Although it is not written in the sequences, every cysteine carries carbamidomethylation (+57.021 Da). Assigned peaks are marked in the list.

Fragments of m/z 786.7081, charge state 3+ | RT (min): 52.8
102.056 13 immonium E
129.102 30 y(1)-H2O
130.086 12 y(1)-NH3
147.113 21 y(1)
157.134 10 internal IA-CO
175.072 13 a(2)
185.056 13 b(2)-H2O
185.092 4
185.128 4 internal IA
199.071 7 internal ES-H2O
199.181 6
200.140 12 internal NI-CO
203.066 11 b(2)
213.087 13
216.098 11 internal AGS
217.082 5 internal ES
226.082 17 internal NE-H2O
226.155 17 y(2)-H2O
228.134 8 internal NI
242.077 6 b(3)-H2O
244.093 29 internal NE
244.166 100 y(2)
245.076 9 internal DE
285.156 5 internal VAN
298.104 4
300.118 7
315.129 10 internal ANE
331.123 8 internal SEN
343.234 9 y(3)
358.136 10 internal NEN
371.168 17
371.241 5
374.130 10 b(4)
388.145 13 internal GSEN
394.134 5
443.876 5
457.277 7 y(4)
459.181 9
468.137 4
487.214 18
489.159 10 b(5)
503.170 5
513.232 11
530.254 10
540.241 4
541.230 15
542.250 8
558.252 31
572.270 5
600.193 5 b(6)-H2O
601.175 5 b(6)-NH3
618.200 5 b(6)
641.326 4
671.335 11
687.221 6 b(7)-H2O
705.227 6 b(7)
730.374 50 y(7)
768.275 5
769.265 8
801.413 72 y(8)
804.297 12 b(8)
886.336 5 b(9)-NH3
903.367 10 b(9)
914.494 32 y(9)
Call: DSGNDESVVANENIIAGSENVPK
Estimated probability: 99%
Formula: C96H156N28O41; Precursor mass error: +1.8 ppm; Protein: Oxaloacetate decarboxylase beta chain 1 (oadB, A0A0B7GYH1); Position in protein: 38-60; Neutral mass: 2357.102 Da; Order not fixed by the main ion series: D1-S2, G3-N4, A10-I14, G17-E19

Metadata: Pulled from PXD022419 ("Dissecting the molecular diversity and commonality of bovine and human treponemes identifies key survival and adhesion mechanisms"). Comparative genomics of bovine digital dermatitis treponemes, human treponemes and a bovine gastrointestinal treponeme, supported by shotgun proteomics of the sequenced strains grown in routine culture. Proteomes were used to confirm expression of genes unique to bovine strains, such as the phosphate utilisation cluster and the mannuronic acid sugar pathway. Sample details: material: cell pellet. Protease used: trypsin. Instrument = Q Exactive.